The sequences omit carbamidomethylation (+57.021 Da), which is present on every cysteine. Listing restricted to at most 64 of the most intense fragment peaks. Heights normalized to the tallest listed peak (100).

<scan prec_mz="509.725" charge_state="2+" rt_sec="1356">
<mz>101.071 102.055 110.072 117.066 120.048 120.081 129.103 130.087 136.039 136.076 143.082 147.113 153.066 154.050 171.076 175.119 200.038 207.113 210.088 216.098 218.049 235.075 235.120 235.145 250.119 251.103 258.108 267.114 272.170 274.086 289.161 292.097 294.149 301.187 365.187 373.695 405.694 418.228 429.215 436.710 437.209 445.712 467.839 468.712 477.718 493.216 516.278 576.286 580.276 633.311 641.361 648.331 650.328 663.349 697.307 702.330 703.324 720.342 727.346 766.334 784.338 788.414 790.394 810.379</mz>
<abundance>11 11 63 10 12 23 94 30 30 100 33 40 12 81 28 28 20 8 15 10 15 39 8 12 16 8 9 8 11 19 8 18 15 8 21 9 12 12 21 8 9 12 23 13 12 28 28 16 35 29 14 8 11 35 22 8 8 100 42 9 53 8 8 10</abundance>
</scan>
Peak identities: 147.113 is y1; 294.149 is y2; 365.187 is y3; 580.276 is y5; 727.346 is y6; 292.097 is b3; 129.103 is y1-H2O; 130.087 is y1-NH3; 301.187 is y3-CH4SO; 516.278 is y5-CH4SO; 663.349 is y6-CH4SO; 810.379 is y7-CH4SO; 274.086 is b3-H2O; 117.066 is a2; 477.718 is precursor-CH4SO++; 101.071 is imm Q; 120.081 is imm F
What it could be:
- GSM[Oxidation]FSQAM[Oxidation]K (90%)
Elemental formula: C41H67N11O15S2
Intensity explained: 31%
Bond coverage: 5 of 8
Protein: A-kinase anchor protein 10, mitochondrial (AKAP10, O43572)
Position in protein: 612-620
Species: Homo sapiens

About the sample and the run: In terms of species, the sample is from Homo sapiens. Sample details: strain: VCaP; material: prostate cancer cell line. Protease: trypsin. Spectra from Q Exactive Plus, fragmentation method HCD.